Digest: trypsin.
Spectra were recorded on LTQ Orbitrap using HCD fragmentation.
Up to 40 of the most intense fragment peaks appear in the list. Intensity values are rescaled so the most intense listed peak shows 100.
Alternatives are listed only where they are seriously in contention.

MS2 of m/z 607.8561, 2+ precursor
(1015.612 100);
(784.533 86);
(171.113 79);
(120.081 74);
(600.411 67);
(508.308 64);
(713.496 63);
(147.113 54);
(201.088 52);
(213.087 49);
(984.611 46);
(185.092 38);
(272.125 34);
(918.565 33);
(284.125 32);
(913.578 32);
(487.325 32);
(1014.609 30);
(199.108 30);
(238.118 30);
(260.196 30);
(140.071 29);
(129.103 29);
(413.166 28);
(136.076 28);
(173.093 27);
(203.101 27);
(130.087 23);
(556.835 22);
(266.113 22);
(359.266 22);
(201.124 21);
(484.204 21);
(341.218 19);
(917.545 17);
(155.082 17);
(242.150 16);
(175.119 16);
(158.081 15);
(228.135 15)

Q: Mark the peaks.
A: y1-H2O+ (129.103) | y1-NH3+ (130.087) | y1+ (147.113) | internal-TA-H2O (155.082) | internal-TA (173.093) | internal-AE (201.088) | a2+ (203.101) | b2-H2O+ (213.087) | internal-QV (228.135) | internal-LQ (242.150) | y2+ (260.196) | internal-AEA (272.125) | b3-H2O+ (284.125) | internal-LQV (341.218) | y3+ (359.266) | b4-H2O+ (413.166) | b5-H2O+ (484.204) | y4+ (487.325) | y5+ (600.411) | y6+ (713.496) | y7+ (784.533) | y8+ (913.578) | y9+ (984.611)

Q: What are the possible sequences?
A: ETAEALLQVLK - 99%

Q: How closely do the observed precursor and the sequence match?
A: Referenced to the computed m/z of 607.8532, the error is +4.8 ppm.

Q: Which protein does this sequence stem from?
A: Methylenetetrahydrofolate reductase (NADPH) (MTHFR, P42898), residues 520 to 530.